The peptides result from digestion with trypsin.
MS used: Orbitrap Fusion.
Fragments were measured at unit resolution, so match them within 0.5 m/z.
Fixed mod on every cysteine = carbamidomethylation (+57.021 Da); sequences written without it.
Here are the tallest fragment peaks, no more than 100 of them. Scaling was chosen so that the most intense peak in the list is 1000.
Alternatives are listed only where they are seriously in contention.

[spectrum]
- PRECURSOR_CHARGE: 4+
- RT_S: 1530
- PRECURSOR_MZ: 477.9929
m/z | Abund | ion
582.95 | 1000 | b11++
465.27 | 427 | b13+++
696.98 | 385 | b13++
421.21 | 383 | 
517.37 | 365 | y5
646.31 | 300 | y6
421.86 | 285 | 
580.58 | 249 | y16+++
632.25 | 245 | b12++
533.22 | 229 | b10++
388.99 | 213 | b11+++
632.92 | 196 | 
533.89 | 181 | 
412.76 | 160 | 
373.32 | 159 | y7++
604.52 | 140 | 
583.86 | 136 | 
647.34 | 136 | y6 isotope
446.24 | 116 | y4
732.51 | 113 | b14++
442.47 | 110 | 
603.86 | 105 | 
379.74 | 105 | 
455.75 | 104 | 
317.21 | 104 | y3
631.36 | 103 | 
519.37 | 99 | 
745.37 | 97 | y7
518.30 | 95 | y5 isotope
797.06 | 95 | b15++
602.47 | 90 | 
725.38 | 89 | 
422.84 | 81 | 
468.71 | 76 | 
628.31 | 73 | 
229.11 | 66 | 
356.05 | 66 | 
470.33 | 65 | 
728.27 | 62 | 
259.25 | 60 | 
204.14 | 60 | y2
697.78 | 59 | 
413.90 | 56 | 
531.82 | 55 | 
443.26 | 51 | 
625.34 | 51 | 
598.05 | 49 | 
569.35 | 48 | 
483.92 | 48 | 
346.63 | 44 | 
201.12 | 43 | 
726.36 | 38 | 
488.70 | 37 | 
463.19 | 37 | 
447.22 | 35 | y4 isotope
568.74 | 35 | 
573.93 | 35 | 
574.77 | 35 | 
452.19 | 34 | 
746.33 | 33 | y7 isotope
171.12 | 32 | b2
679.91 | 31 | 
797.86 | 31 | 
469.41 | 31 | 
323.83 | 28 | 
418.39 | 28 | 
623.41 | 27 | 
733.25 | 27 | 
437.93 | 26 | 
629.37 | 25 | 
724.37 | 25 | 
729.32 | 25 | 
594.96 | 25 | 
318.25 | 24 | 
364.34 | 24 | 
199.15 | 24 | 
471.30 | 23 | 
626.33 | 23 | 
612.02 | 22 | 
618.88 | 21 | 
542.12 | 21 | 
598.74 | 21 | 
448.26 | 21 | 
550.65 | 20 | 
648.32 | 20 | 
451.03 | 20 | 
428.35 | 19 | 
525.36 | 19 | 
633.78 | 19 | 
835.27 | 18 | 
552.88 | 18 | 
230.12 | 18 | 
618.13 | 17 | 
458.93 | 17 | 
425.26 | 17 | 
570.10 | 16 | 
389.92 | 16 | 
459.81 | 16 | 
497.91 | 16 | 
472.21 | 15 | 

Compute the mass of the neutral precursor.
1907.942 Da, from (m/z − 1.00728) × 4.

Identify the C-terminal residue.
Lysine, i.e. K.

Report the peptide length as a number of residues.
18 residues long.

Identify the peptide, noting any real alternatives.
{"VADYAHDHGVVVEAELGK": "high"}

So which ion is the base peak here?
What appears at m/z 582.95 is b11++, namely the first 11 residues (VADYAHDHGVV), charge 2+.

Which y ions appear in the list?
y2, y3, y4, y5, y6, y7 and y16.